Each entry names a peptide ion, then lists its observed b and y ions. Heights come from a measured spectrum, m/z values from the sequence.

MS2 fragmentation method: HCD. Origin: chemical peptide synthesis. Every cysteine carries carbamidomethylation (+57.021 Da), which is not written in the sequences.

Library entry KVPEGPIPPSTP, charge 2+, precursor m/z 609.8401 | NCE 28
[
116.071[939] <y1+>
217.118[260] <y2+>
228.171[160] <b2+>
361.216[10] <b7++>
401.203[90] <y4+>
409.742[160] <b8++>
454.266[30] <b4+>
458.269[60] <b9++>
498.256[969] <y5+>
501.785[20] <b10++>
511.287[30] <b5+>
552.308[50] <b11++>
721.424[999] <b7+>
765.414[20] <y8+>
818.477[70] <b8+>
915.530[10] <b9+>
991.509[110] <y10+>
1002.562[150] <b10+>
1103.609[470] <b11+>
]

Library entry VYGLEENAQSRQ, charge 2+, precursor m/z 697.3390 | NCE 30
[
147.076[999] <y1+>
263.139[340] <b2+>
303.178[80] <y2+>
320.160[669] <b3+>
390.210[250] <y3+>
433.245[60] <b4+>
481.220[20] <y8++>
518.268[230] <y4+>
537.762[30] <y9++>
562.287[30] <b5+>
566.273[30] <y10++>
589.305[210] <y5+>
624.304[20] <b11++>
647.805[130] <y11++>
691.330[10] <b6+>
703.348[360] <y6+>
832.391[500] <y7+>
961.433[669] <y8+>
1074.517[110] <y9+>
1131.539[839] <y10+>
1294.602[70] <y11+>
]

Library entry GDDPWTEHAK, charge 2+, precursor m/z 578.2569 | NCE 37
[
147.113[190] <y1+>
173.056[529] <b2+>
218.150[190] <y2+>
288.083[200] <b3+>
355.209[500] <y3+>
385.135[110] <b4+>
434.719[829] <y7++>
484.251[210] <y4+>
492.233[50] <y8++>
585.299[999] <y5+>
771.378[809] <y6+>
868.431[619] <y7+>
]

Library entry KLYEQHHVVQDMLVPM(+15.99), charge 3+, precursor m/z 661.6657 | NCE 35
[
166.053[360] <y1+>
242.186[20] <b2+>
263.106[999] <y2+>
362.174[30] <y3+>
468.738[40] <b7++>
518.272[50] <b8++>
534.292[20] <b4+>
567.806[80] <b9++>
631.836[50] <b10++>
689.349[440] <b11++>
754.869[140] <b12++>
799.410[30] <b6+>
811.411[80] <b13++>
936.469[20] <b7+>
1035.537[30] <b8+>
1134.605[20] <b9+>
]

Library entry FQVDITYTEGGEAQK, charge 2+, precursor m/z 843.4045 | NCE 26
[
147.113[80] <y1+>
276.134[999] <b2+>
375.203[120] <b3+>
475.251[70] <y4+>
490.230[180] <b4+>
589.294[190] <y6+>
718.337[130] <y7+>
819.384[300] <y8+>
982.448[250] <y9+>
1083.495[619] <y10+>
1196.579[130] <y11+>
1311.606[470] <y12+>
1410.675[559] <y13+>
]

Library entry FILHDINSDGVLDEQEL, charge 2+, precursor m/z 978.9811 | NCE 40
[
132.102[380] <y1+>
261.160[300] <b2+>
374.244[50] <b3+>
389.203[30] <y3+>
511.303[280] <b4+>
556.772[20] <b10++>
626.330[999] <b5+>
739.414[320] <b6+>
792.363[30] <y14++>
853.457[170] <b7+>
905.447[20] <y16++>
940.489[50] <b8+>
1055.516[150] <b9+>
1112.537[460] <b10+>
1211.605[180] <b11+>
1324.690[20] <b12+>
1439.717[30] <b13+>
]

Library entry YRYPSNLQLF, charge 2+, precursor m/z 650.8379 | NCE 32
[
166.086[420] <y1+>
279.170[460] <y2+>
320.172[160] <b2+>
334.164[10] <b5++>
391.185[130] <b6++>
407.229[30] <y3+>
447.727[380] <b7++>
483.235[140] <b3+>
511.756[120] <b8++>
568.298[100] <b9++>
580.288[20] <b4+>
667.320[120] <b5+>
781.363[879] <b6+>
894.447[440] <b7+>
1022.505[999] <b8+>
1135.589[70] <b9+>
]

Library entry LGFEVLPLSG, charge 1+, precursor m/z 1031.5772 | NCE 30
[
163.071[30] <y2+>
171.113[10] <b2+>
276.155[70] <y3+>
318.181[160] <b3+>
373.208[999] <y4+>
447.224[679] <b4+>
486.292[380] <y5+>
546.292[899] <b5+>
659.376[200] <b6+>
756.429[80] <b7+>
869.513[30] <b8+>
956.545[10] <b9+>
]

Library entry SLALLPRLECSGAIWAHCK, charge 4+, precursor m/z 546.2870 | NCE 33
[
147.113[100] <y1+>
201.123[460] <b2+>
272.160[130] <b3+>
307.143[150] <y2+>
351.163[100] <y5++>
385.245[50] <b4+>
407.705[90] <y6++>
443.224[50] <y7++>
444.202[210] <y3+>
515.240[260] <y4+>
562.273[120] <y14+++>
599.968[140] <y15+++>
637.662[60] <y16+++>
661.341[130] <y17+++>
701.319[500] <y5+>
814.403[170] <y6+>
842.906[999] <y14++>
885.440[60] <y7+>
899.448[330] <y15++>
938.499[50] <b17++>
942.461[60] <y8+>
955.990[90] <y16++>
1029.493[50] <y9+>
]